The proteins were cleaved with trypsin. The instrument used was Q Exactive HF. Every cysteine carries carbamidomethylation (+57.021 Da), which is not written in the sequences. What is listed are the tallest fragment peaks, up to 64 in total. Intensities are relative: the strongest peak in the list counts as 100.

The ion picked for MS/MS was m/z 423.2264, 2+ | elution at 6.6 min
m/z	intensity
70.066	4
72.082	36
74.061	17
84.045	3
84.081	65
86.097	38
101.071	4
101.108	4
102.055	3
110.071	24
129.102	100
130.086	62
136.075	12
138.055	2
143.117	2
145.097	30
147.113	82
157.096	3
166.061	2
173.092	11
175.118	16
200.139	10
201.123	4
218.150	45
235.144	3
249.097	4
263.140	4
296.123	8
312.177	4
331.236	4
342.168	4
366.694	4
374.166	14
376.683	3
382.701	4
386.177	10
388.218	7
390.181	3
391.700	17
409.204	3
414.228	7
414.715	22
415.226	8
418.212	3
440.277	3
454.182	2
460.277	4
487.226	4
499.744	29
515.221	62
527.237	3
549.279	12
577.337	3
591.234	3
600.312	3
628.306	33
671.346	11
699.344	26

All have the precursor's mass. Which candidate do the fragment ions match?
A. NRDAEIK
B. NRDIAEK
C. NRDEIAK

Answer: C (NRDEIAK). Matching the b and y ions to the spectrum gives 4 for A, 4 for B and 8 for C.

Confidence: 98%
Identified fragments: 84.045 is imm E-H2O, 84.081 is imm K-NH3, 86.097 is imm L/I, 101.108 is imm K, 102.055 is imm E, 129.102 is y1-H2O, 130.086 is y1-NH3, 147.113 is y1, 200.139 is y2-H2O, 201.123 is y2-NH3, 218.150 is y2, 331.236 is y3, 386.177 is b3, 414.715 is p-NH3++, 460.277 is y4, 487.226 is a4, 515.221 is b4, 600.312 is a5, 628.306 is b5, 671.346 is a6, 699.344 is b6